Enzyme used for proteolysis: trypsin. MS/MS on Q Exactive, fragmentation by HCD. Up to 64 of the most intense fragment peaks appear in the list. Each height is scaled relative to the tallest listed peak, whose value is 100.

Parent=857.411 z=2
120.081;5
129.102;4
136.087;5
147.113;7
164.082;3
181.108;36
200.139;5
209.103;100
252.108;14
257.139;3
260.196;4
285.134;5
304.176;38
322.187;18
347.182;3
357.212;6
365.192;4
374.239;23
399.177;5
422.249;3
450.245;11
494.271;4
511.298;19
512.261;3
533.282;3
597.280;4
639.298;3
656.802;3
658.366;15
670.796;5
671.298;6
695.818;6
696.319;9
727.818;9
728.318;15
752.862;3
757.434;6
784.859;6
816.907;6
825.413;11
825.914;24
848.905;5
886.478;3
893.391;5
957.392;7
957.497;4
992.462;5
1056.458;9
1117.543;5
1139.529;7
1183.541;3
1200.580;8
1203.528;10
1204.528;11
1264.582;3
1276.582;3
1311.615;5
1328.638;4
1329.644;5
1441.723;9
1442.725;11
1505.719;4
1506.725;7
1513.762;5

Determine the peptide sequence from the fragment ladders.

The neutral mass of the precursor (m/z 857.411, 2+) is 1712.807 Da.

We read the y series from the C-terminus, starting from water plus a proton (19.018):
y1 147.113: +128.095 = K
y2 260.196: +113.083 = L/I
y3 374.239: +114.043 = N
y4 511.298: +137.059 = H
y5 658.366: +147.068 = F
y6 757.434: +99.068 = V
y7 886.478: +129.044 = E
y9 1117.543: +231.065 = a gap that fits A + C(+57.02) (order open)
y10 1264.582: +147.039 = M(+15.99)
y12 1505.719: +241.137 = a gap that fits L/I + Q (order open)
Last y ion to whole peptide (MH+): 208.10 = a gap that fits A + H (order open)

b ladder from the N-terminus, baseline proton = 1.007:
b2 209.103: +208.096 = a gap that fits A + H (order open)
b3 322.187: +113.084 = L/I
b4 450.245: +128.058 = Q
b5 597.280: +147.035 = M(+15.99)
b? 957.392: +360.112 = an unresolved gap
b? 1056.458: +99.066 = V
b? 1203.528: +147.070 = F

So far the sequence reads (208.096 Da)LQM[Oxidation](231.065 Da)EVFHNLK, with masses in place of the unread parts. Leu and Ile weigh the same, so both are written L.

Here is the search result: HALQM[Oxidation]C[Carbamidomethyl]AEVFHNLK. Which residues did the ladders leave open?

208.096: HA, 208.096 by calculation
231.065: C[Carbamidomethyl]A, 231.068 by calculation
Peptide mass: 1712.813 Da (calculated).

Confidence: almost certain
Matched peaks:
mz,ion
209.10,b2
304.18,b3-H2O
181.11,a2
374.24,y3
511.30,y4
322.19,b3
728.32,b12²⁺ iso1
658.37,y5
252.11,HN internal
1442.73,y12-CH4SO iso1
825.41,parent-CH4SO²⁺
1204.53,b10 iso1
450.25,b4
1203.53,b10
727.82,b12²⁺
1056.46,b9
1441.72,y12-CH4SO
1200.58,y10-CH4SO
147.11,y1
1139.53,b10-CH4SO
1506.73,y12 iso1
957.39,b8
671.30,b11²⁺ iso1
757.43,y6
357.21,y3-NH3
893.39,b8-CH4SO
1117.54,y9
399.18,FHN internal
992.46,b9-CH4SO
285.13,FH internal
670.80,b11²⁺
120.08,immonium F
1329.64,y11-CH4SO iso1
848.91,parent-NH3²⁺
129.10,y1-H2O
494.27,y4-NH3
1505.72,y12
1328.64,y11-CH4SO
365.19,HNL internal
260.20,y2
597.28,b5
422.25,a4
886.48,y7
1276.58,b11-CH4SO
533.28,b5-CH4SO
512.26,FHNL internal
257.14,FH-CO internal
1264.58,y10